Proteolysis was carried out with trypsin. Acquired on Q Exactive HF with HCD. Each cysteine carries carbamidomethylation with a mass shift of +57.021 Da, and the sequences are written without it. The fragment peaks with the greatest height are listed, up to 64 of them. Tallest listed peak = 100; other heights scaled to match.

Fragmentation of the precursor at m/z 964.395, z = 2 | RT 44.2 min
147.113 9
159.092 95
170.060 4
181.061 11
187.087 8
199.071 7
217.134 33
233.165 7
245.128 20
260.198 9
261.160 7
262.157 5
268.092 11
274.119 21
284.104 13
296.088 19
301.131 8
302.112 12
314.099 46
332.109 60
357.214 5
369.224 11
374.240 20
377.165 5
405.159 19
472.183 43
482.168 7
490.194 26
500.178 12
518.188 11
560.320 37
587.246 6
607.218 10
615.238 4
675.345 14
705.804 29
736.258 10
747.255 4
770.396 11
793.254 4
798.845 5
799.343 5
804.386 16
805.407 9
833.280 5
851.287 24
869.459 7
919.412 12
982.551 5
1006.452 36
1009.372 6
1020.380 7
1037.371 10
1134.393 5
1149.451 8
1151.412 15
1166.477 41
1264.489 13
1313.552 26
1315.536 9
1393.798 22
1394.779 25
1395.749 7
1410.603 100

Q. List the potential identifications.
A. ESDWPFCSDEDWNIK
How sure: 0.99

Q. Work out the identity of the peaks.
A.
147.11  y1 +K
260.20  y2 +I
374.24  y3 +N
560.32  y4 +W
675.35  y5 +D
804.39  y6 +E
919.41  y7 +D
1006.45  y8 +S
1166.48  y9 +C
1313.55  y10 +F
1410.60  y11 +P
705.80  y11 2+
798.85  y12 2+ +W
332.11  b3 +ESD
518.19  b4 +W
615.24  b5 +P
1009.37  b8 +FCS
357.21  y3-NH3
1149.45  y9-NH3
199.07  b2-H2O
314.10  b3-H2O
500.18  b4-H2O
490.19  a4
587.25  a5
217.13  int(PF-CO)
245.13  int(PF)
274.12  int(DW-CO)
301.13  int(WN)
302.11  int(DW)
405.16  int(PFC)
607.22  int(PFCSD)
736.26  int(PFCSDE)
159.09  imm(W)
799.34  y12 2+ M+1
Further peaks fit a co-eluting peptide: FLATTPNSLLVSWQPPR, 2+, precursor 964.03. Ions: b2 261.16, y3 369.22, y6 770.40, y7 869.46, y8 982.55